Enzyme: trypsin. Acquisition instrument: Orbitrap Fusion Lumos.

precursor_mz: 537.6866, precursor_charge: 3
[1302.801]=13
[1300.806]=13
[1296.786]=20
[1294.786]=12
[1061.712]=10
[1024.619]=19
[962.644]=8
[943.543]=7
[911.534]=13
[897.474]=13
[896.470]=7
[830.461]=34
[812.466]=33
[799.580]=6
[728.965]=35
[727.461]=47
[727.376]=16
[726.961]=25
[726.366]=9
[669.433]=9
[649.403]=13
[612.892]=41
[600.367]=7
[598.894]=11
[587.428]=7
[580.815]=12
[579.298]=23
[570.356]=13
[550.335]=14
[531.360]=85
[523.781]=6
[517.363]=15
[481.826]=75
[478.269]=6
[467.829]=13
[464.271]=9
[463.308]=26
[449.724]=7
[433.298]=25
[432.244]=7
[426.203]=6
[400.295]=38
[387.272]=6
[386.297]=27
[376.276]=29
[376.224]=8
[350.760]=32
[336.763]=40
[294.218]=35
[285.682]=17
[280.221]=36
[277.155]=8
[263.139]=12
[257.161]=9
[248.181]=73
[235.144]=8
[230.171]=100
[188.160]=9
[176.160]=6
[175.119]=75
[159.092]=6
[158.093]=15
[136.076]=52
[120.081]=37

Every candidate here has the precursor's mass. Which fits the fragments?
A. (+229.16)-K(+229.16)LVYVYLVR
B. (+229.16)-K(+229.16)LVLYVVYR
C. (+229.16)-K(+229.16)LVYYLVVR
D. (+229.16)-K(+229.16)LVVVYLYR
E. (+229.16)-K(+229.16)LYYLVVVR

Result: A, (+229.16)-K(+229.16)LVYVYLVR.

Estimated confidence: secure
Matched peaks:
* 136.076 = immonium Y
* 158.093 = y1-NH3
* 175.119 = y1
* 230.171 = whole tag
* 235.144 = int(VY-CO)
* 257.161 = y2-NH3
* 263.139 = int(VY)
* 277.155 = int(YL)
* 294.218 = b1 2+
* 350.760 = b2 2+
* 376.224 = int(LVY)
* 387.272 = y3
* 400.295 = b3 2+
* 426.203 = int(YVY)
* 481.826 = b4 2+
* 531.360 = b5 2+
* 550.335 = y4
* 587.428 = b1
* 612.892 = b6 2+
* 649.403 = y5
* 669.433 = b7 2+
* 799.580 = b3
* 812.466 = y6
* 911.534 = y7
* 962.644 = b4
* 1024.619 = y8
* 1061.712 = b5